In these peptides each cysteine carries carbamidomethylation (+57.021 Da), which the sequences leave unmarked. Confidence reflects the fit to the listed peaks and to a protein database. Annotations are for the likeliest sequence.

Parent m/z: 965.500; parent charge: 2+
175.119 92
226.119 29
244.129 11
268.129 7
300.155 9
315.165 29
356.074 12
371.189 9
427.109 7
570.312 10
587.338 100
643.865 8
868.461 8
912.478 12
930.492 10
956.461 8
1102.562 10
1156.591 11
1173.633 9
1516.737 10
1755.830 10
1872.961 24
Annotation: 175.119 is y(1) | 226.119 is b(3)-H2O | 244.129 is b(3) | 300.155 is int(DIA) | 315.165 is b(4) | 570.312 is y(5)-NH3 | 587.338 is y(5) | 643.865 is y(12)²⁺ | 1173.633 is y(11) | 1872.961 is y(18)
Peptide call: GSVAVDDIATTVVDAANRR
Estimated probability: 90%
Molecular formula: C79H136N26O30; Monoisotopic mass: 1928.9916 Da; Matched intensity: 74%; Bond coverage: 7 of 18; Observed mass: 1928.985 Da

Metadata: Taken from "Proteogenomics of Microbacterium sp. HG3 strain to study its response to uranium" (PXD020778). Sample: Microbacterium sp. The sample: strain: HG3. The digestion used trypsin. Instrument | Q Exactive HF.